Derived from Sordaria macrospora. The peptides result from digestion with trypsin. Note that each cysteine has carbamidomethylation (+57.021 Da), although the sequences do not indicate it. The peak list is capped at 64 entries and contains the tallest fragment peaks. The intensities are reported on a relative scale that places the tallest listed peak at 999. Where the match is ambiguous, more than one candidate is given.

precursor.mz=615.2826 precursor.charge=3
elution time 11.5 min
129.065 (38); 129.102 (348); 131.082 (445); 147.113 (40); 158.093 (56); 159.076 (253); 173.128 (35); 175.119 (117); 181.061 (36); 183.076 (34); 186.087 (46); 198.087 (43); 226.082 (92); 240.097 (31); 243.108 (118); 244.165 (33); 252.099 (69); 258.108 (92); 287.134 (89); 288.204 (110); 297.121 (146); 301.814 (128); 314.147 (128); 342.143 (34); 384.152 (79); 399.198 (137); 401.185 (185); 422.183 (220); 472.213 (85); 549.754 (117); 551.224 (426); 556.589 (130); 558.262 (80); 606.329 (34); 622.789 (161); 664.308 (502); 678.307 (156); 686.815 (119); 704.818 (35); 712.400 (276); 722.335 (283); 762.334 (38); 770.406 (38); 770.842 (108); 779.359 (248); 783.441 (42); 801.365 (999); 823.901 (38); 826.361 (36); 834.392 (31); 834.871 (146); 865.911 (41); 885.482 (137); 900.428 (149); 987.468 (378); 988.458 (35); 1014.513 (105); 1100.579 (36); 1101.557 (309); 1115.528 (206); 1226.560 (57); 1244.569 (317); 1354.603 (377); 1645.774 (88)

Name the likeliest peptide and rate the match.
SAQNAQEQSVHIESCR - high, 99%

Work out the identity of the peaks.
131.082 [a2]; 158.093 [y1-NH3]; 159.076 [b2]; 175.119 [y1]; 186.087 [internal NA]; 240.097 [internal QE-H2O]; 243.108 [internal QN]; 258.108 [internal QE]; 287.134 [b3]; 314.147 [internal AQN]; 384.152 [b4-NH3]; 422.183 [y3]; 472.213 [b5]; 549.754 [y9-NH3++]; 551.224 [y4]; 558.262 [y9++]; 622.789 [y10++]; 664.308 [y5]; 678.307 [y11-NH3++]; 686.815 [y11++]; 722.335 [y12++]; 770.842 [y13-NH3++]; 779.359 [y13++]; 801.365 [y6]; 826.361 [b15-H2O++]; 834.392 [y14-H2O++]; 834.871 [y14-NH3++]; 900.428 [y7]; 987.468 [y8]; 1115.528 [y9]; 1226.560 [y10-H2O]; 1244.569 [y10]; 1354.603 [y11-H2O]

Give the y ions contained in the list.
y1, y3, y4, y5, y6, y7, y8, y9, y10, y11, y12 and y13.

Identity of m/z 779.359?
m/z 779.359 is due to y13++, that is, the last 13 residues (NAQEQSVHIESCR), charge 2+.

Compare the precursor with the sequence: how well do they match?
Calculation gives m/z 615.2832, hence an error of -1.0 ppm.